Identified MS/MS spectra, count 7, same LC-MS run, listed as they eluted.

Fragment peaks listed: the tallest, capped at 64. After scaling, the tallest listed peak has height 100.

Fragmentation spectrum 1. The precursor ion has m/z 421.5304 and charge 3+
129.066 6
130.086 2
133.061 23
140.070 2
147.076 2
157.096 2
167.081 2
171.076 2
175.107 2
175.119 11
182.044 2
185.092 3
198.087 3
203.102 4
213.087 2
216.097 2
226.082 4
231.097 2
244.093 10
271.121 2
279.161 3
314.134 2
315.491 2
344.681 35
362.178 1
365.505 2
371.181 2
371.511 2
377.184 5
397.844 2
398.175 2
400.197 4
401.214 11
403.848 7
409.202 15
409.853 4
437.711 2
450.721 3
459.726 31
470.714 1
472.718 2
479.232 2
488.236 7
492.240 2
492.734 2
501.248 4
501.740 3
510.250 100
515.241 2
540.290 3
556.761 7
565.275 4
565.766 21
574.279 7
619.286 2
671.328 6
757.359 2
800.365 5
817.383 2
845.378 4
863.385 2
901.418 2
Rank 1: N[Deamidated]QTTEMRPER, 98%
PTMs: deamidation on N1
Theoretical neutral mass: 1261.5721 Da
Intensity explained: 72%
Measured neutral mass: 1261.569 Da
Peak assignments: {"175.107": "int TT-CO", "175.119": "y1", "185.092": "int TT-H2O", "203.102": "int TT", "213.087": "int TE-H2O", "216.097": "a2", "226.082": "b2-H2O", "231.097": "int TE", "244.093": "b2", "279.161": "y4++", "344.681": "y5++", "400.197": "y6-H2O++", "401.214": "y3", "409.202": "y6++", "450.721": "y7-H2O++", "459.726": "y7++", "501.248": "y8-H2O++", "501.740": "y8-NH3++", "510.250": "y8++", "540.290": "y4-NH3", "565.275": "y9-H2O++", "565.766": "y9-NH3++", "574.279": "y9++", "671.328": "y5-NH3", "800.365": "y6-NH3", "901.418": "y7-NH3"}

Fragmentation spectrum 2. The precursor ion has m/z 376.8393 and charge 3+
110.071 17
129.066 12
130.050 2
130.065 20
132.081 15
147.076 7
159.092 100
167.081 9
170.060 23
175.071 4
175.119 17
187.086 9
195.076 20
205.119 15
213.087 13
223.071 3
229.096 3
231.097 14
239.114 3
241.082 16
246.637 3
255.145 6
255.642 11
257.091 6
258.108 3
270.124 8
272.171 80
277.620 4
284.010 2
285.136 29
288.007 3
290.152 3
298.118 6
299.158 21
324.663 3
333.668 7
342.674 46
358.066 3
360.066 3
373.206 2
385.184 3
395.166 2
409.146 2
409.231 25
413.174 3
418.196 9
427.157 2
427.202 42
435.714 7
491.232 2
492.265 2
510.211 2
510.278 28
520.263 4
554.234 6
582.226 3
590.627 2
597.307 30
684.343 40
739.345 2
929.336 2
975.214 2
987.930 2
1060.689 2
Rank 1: Q[Deamidated]EWSSTHPR, 95%
PTMs: deamidation on Q1
Theoretical neutral mass: 1127.4996 Da
Intensity explained: 69%
Measured neutral mass: 1127.496 Da
Peak assignments: {"110.071": "imm. H", "147.076": "int SS-CO", "159.092": "imm. W", "175.071": "int SS", "175.119": "y1", "205.119": "y3++", "231.097": "a2", "239.114": "int TH", "241.082": "b2-H2O", "246.637": "y4-H2O++", "255.145": "y2-NH3", "255.642": "y4++", "272.171": "y2", "290.152": "y5-H2O++", "299.158": "y5++", "333.668": "y6-H2O++", "342.674": "y6++", "409.231": "y3", "413.174": "int SSTH", "427.157": "b3-H2O", "427.202": "y7-NH3++", "435.714": "y7++", "491.232": "y8-H2O++", "492.265": "y4-H2O", "510.278": "y4", "597.307": "y5", "684.343": "y6"}

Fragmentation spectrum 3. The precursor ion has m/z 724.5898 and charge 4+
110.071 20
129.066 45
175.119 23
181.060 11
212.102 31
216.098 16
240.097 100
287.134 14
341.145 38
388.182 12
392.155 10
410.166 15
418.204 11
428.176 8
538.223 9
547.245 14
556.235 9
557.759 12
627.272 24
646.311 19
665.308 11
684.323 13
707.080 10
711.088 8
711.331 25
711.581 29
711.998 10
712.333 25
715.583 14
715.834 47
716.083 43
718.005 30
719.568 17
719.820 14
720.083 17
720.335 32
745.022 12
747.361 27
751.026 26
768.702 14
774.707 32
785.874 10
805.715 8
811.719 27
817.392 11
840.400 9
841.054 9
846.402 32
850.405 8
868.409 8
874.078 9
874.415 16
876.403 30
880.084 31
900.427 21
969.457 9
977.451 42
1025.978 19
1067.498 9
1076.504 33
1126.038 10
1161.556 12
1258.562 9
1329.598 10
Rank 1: [Acetyl]-SQTSQAVTGGHTQIQAGSHTETVEQDR, 99%
PTMs: acetylation on the N-terminus
Theoretical neutral mass: 2894.3391 Da
Intensity explained: 67%
Measured neutral mass: 2894.330 Da
Peak assignments: {"110.071": "imm. H", "129.066": "int AG", "175.119": "y1", "216.098": "int SQ", "240.097": "b2-H2O", "287.134": "int SQA", "341.145": "b3-H2O", "388.182": "int TSQA", "418.204": "y3", "428.176": "b4-H2O", "547.245": "y4", "556.235": "b5-H2O", "557.759": "y9++", "627.272": "b6-H2O", "646.311": "y5", "665.308": "y12++", "684.323": "y19+++", "711.331": "b14-NH3++", "718.005": "y20+++", "720.083": "precursor-H2O++++", "720.335": "precursor-NH3++++", "747.361": "y6", "751.026": "y21+++", "774.707": "y22+++", "785.874": "y14++", "817.392": "y23+++", "846.402": "y24+++", "876.403": "y7", "880.084": "y25+++", "900.427": "y16++", "977.451": "y8", "1025.978": "y19++", "1067.498": "y20-H2O++", "1076.504": "y20++", "1126.038": "y21++", "1161.556": "y22++", "1258.562": "y11", "1329.598": "y12"}

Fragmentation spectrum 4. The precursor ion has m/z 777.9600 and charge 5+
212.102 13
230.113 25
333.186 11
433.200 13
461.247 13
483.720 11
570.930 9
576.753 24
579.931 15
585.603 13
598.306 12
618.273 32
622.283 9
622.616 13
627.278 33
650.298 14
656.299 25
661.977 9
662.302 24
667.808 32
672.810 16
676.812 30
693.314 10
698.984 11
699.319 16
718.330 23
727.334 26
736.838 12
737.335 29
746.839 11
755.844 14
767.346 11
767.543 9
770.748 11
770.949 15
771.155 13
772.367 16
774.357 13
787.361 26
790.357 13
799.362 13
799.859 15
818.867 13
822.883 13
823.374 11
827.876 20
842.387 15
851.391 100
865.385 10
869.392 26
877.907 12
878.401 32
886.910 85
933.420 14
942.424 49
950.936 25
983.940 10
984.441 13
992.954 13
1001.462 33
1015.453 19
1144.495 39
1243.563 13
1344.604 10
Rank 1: EQDRAHQTGETVTGSGTQTQAGATQTVEQDSSHQTGR as its M+1 isotope, 90%
PTMs: none
Theoretical neutral mass: 3883.7553 Da
Intensity explained: 83%
Measured neutral mass: 3884.764 Da (M+1 peak)
Peak assignments: {"230.113": "a2", "333.186": "y3", "433.200": "b7++", "461.247": "y4", "483.720": "b8++", "576.753": "b10++", "598.306": "y5", "618.273": "b11-H2O++", "622.283": "y11++", "627.278": "b11++", "662.302": "b19+++", "667.808": "b12-H2O++", "672.810": "y12++", "676.812": "b12++", "718.330": "b13-H2O++", "727.334": "b13++", "736.838": "y13++", "737.335": "b6", "746.839": "b14-H2O++", "755.844": "b14++", "772.367": "y7", "774.357": "precursor-NH3^5", "787.361": "y14++", "790.357": "b15-H2O++", "799.362": "b15++", "799.859": "b15++ isotope", "818.867": "b16-H2O++", "822.883": "y15++", "827.876": "b16++", "842.387": "y16-H2O++", "851.391": "y16++", "865.385": "b7", "869.392": "y8-H2O", "877.907": "y17-H2O++", "878.401": "b17++", "886.910": "y17++", "933.420": "b18-H2O++", "942.424": "b18++", "950.936": "y18++", "983.940": "b19-H2O++", "984.441": "b19-NH3++", "992.954": "b19++", "1001.462": "y19++", "1015.453": "y9", "1144.495": "y10", "1243.563": "y11", "1344.604": "y12"}

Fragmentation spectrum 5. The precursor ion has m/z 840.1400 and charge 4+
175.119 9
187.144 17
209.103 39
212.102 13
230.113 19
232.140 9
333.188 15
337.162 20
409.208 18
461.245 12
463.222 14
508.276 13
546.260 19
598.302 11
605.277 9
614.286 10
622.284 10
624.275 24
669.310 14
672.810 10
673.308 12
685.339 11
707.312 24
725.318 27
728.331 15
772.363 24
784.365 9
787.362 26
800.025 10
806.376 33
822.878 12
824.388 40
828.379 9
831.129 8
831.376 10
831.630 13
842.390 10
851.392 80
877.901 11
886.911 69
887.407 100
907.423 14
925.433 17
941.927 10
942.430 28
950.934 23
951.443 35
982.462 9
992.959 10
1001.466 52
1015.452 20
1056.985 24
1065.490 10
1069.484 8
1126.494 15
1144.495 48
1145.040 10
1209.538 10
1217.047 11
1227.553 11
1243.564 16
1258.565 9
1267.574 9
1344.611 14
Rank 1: AHQTGETVTGSGTQTQAGATQTVEQDSSHQTGR as its M+1 isotope, 90%
PTMs: none
Theoretical neutral mass: 3355.5261 Da
Intensity explained: 88%
Measured neutral mass: 3356.531 Da (M+1 peak)
Peak assignments: {"175.119": "y1", "209.103": "b2", "212.102": "int QT-H2O", "230.113": "int QT", "232.140": "y2", "333.188": "y3", "337.162": "b3", "461.245": "y4", "463.222": "b9++", "598.302": "y5", "605.277": "b13-H2O++", "614.286": "b13++", "622.284": "y11++", "624.275": "b6", "669.310": "b14-H2O++", "672.810": "y12++", "673.308": "y12++ isotope", "685.339": "y6", "707.312": "b7-H2O", "725.318": "b7", "728.331": "y13-NH3++", "772.363": "y7", "787.362": "y14++", "806.376": "b8-H2O", "822.878": "y15++", "824.388": "b8", "828.379": "b17++", "842.390": "y16-H2O++", "851.392": "y16++", "877.901": "y17-H2O++", "886.911": "y17++", "887.407": "y8", "907.423": "b9-H2O", "925.433": "b9", "941.927": "y18-H2O++", "942.430": "y18-NH3++", "950.934": "y18++", "951.443": "y18++ isotope", "982.462": "b10", "992.959": "y19-NH3++", "1001.466": "y19++", "1015.452": "y9", "1056.985": "y20-NH3++", "1065.490": "y20++", "1069.484": "b11", "1126.494": "b12", "1144.495": "y10", "1209.538": "b13-H2O", "1227.553": "b13", "1243.564": "y11", "1258.565": "y25-NH3++", "1344.611": "y12"}

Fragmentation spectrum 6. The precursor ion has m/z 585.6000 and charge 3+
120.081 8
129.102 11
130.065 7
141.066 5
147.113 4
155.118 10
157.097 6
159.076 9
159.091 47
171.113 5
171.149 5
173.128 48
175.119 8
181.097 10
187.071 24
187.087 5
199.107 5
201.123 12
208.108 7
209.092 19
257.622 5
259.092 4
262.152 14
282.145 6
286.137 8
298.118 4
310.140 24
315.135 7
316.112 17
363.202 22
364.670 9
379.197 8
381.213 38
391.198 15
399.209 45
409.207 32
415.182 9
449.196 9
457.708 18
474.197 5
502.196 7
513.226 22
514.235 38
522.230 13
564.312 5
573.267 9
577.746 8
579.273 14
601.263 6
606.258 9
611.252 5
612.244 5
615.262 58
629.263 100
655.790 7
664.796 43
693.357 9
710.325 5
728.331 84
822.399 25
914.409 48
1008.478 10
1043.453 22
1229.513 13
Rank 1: QPTVVGEEWVDDHSR as its M+1 isotope, 85%
PTMs: none
Theoretical neutral mass: 1752.8067 Da
Intensity explained: 85%
Measured neutral mass: 1753.778 Da (M+1 peak)
Peak assignments: {"129.102": "int VG-CO", "157.097": "int VG", "159.076": "int GE-CO", "159.091": "imm. W", "171.113": "int PT-CO", "173.128": "int TV-CO", "175.119": "y1", "181.097": "int PT-H2O", "187.071": "int GE", "199.107": "int PT", "201.123": "int TV", "208.108": "b2-H2O", "209.092": "b2-NH3", "257.622": "y4++", "259.092": "int EE", "262.152": "y2", "286.137": "int VGE", "310.140": "b3-NH3", "315.135": "y5++", "316.112": "int GEE", "364.670": "y6++", "399.209": "y3", "409.207": "b4-NH3", "415.182": "int VGEE", "449.196": "y7-NH3++", "457.708": "y7++", "502.196": "int GEEW", "513.226": "y8-H2O++", "514.235": "y4", "522.230": "y8++", "564.312": "b6-H2O", "577.746": "y9-H2O++", "579.273": "precursor-H2O+++", "606.258": "y10-H2O++", "611.252": "y5-H2O", "615.262": "y10++", "629.263": "y5", "655.790": "y11-H2O++", "664.796": "y11++", "693.357": "b7-H2O", "710.325": "y6-H2O", "728.331": "y6", "822.399": "b8-H2O", "914.409": "y7", "1008.478": "b9-H2O", "1043.453": "y8", "1229.513": "y10"}

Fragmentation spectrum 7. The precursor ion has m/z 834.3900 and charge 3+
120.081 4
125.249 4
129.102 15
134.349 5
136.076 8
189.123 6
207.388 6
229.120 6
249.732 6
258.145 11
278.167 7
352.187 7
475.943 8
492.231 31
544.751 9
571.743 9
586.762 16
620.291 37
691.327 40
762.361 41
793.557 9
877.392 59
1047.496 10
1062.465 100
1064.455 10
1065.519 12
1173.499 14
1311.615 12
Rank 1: LDQGNLHTSVSSAQGQDAAQSEEK as its M+1 isotope, 90%
PTMs: none
Theoretical neutral mass: 2499.1474 Da
Intensity explained: 76%
Measured neutral mass: 2500.148 Da (M+1 peak)
Peak assignments: {"129.102": "y1-H2O", "229.120": "b2", "258.145": "y2-H2O", "492.231": "y4", "586.762": "y11-H2O++", "620.291": "y5", "691.327": "y6", "762.361": "y7", "877.392": "y8", "1062.465": "y10", "1065.519": "b10", "1173.499": "y11-NH3"}

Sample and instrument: This one is from Homo sapiens. The peptides come from proteins digested with trypsin. Fragmentation method: HCD.